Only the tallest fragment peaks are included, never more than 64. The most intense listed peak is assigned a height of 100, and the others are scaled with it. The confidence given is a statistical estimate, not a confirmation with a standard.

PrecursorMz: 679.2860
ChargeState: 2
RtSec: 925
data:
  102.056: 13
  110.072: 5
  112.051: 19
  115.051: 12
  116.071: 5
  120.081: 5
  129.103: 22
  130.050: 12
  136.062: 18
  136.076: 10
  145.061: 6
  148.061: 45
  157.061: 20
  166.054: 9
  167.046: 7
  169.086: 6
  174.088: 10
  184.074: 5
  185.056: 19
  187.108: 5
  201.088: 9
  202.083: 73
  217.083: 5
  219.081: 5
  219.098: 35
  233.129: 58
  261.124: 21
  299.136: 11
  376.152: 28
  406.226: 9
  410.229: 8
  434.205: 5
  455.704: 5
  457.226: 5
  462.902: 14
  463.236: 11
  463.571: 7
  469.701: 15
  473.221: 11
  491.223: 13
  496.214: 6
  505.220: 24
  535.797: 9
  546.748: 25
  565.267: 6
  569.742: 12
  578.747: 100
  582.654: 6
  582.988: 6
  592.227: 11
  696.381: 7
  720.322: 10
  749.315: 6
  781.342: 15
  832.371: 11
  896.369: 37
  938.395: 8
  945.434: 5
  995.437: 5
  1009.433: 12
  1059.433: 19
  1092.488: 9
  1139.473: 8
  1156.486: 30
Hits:
  SNPYDTDKM(+15.99)AAE (confidence 0.99)
Chemical formula: C55H84N14O24S
Precursor error: +5.2 ppm
Share of listed intensity explained: 66%
Bonds covered: 7 of 11
Source protein: Vesicle-fusing ATPase (Nsf, P46460)
Identified fragments:
immonium E 102.056
y1-18 130.050
immonium Y 136.076
y1 148.061
a2 174.088
b2-18 184.074
b2-17 185.056
y2-18 201.088
b2 202.083
internal-DT 217.083
internal-M(+15.99)A 219.081
y2 219.098
internal-PY-28 233.129
internal-PY 261.124
b3 299.136
internal-PYD 376.152
y10-64^2 546.748
y5 565.267
y10-18^2 569.742
y10^2 578.747
internal-PYDTD 592.227
internal-PYDTDK 720.322
y7 781.342
y8-64 832.371
y8 896.369
y9-64 995.437
y9 1059.433
y10-64 1092.488
b10 1139.473
y10 1156.486

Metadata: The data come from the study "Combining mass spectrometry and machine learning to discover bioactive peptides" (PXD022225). Derived from Mus musculus. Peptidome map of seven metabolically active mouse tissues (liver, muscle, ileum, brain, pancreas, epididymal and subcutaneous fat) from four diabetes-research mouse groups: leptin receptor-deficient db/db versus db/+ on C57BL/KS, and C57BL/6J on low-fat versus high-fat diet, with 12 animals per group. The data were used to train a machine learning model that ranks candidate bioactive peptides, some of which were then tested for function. Recorded for this sample: material: brain; strain: C57BL/KS; genotype: Lepr db/+; health: lean control; time: age 15 weeks. No protease digestion was performed before the peptides were measured. Fragmentation method: HCD.